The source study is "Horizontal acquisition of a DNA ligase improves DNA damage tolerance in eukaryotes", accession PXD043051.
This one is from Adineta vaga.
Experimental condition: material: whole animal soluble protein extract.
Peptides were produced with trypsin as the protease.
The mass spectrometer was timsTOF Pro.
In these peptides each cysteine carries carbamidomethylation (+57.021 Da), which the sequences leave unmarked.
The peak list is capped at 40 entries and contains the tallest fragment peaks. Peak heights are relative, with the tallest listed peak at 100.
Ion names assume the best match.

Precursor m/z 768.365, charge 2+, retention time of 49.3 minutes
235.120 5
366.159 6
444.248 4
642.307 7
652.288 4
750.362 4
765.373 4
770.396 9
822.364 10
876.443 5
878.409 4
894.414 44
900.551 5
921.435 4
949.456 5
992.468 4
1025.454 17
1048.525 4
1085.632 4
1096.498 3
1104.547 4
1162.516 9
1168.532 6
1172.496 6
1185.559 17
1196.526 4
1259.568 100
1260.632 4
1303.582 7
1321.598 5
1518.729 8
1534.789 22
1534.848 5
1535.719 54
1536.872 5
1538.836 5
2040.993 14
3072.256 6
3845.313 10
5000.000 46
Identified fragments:
mz,ion
366.159,int. PHM
642.307,b5
894.414,y7
1025.454,y8
1162.516,y9
1259.568,y10
1535.719,parent
Call: YIPHMPESFQMR, probability 0.90
Modified residues: none
Elemental formula: C69H102N18O18S2
Calculated monoisotopic mass: 1534.7061 Da
Share of listed intensity explained: 48%
Backbone bonds with an ion: 4 of 11
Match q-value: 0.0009
Protein: Sodefrin repeats A (B3VZZ2)
Position in protein: 1419-1430
Precursor neutral mass: 1534.715 Da
Order taken from the database: Y1-I2, P6-R12